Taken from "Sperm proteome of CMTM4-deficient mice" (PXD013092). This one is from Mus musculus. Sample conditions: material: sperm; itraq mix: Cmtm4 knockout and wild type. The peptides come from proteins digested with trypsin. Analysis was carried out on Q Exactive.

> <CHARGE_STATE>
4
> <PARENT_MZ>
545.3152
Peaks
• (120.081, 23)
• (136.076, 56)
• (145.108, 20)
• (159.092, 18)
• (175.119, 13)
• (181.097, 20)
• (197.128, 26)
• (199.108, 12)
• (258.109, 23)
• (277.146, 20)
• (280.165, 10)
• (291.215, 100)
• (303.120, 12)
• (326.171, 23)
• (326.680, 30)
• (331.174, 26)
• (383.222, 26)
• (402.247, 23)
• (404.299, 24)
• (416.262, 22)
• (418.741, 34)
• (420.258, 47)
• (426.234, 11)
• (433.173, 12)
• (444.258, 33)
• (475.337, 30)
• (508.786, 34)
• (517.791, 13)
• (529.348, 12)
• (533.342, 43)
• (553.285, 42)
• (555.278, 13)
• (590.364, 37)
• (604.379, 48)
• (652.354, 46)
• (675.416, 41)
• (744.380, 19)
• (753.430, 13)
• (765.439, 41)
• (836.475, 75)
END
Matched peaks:
291.215  y1
836.475  b7
604.379  y4
420.258  y2
652.354  b5
533.342  y3
553.285  b4
765.439  b6
675.416  y5
508.786  b9-H2O 2+
418.741  b7 2+
326.680  b5 2+
383.222  b6 2+
402.247  y2-H2O
258.109  int QE
145.108  cleaved tag
277.146  b4 2+
181.097  int PT-H2O
517.791  b9 2+
555.278  int PTVQE
199.108  int PT
426.234  int PTVQ
Putative IDs:
1. [iTRAQ4plex]-GHVDVLAPTVQELAALEK[iTRAQ4plex] (almost certain, 99%)
Modified residues: an iTRAQ 4-plex tag on the N-terminus and an iTRAQ 4-plex tag on K18
Explained intensity: 65%
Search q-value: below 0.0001
Species: Mus musculus
Measured neutral mass: 2177.232 Da
Order not fixed by the main ion series: G1-D4, P8-T9, V10-L13